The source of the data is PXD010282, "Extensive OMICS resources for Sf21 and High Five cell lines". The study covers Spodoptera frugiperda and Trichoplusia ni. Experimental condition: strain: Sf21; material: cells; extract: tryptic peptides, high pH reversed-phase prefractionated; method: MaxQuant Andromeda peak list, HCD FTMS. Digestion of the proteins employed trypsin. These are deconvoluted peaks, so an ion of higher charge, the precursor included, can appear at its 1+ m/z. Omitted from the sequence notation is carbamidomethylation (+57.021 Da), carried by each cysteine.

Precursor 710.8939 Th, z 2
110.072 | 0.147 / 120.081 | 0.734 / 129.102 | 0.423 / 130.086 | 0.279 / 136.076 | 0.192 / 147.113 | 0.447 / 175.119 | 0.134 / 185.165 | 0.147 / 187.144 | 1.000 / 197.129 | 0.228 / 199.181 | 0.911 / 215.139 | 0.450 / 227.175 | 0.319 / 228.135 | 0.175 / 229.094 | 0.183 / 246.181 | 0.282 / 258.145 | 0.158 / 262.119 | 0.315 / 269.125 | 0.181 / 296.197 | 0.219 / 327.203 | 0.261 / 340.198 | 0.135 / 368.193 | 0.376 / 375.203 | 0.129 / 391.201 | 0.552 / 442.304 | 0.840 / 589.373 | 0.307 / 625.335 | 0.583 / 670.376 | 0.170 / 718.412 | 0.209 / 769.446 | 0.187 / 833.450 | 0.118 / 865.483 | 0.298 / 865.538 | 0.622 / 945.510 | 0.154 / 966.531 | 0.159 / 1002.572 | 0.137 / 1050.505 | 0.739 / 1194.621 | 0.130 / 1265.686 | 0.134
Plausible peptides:
- LLNNTFEFPVVK (confidence 99%)
Formula: C68H105N15O18; Theoretical neutral mass: 1419.7762 Da; Error: -2.1 ppm; Bond coverage: 8 of 11; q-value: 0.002; Neutral mass: 1419.773 Da; Order not fixed by the main ion series: P9-V10
Marked peaks:
120.08	immonium F
129.10	y1-H2O
130.09	y1-NH3
147.11	y1
199.18	a2
227.18	b2
246.18	y2
296.20	internal PVV
442.30	y4
589.37	y5
718.41	y6
865.48	y7
966.53	y8
1194.62	y10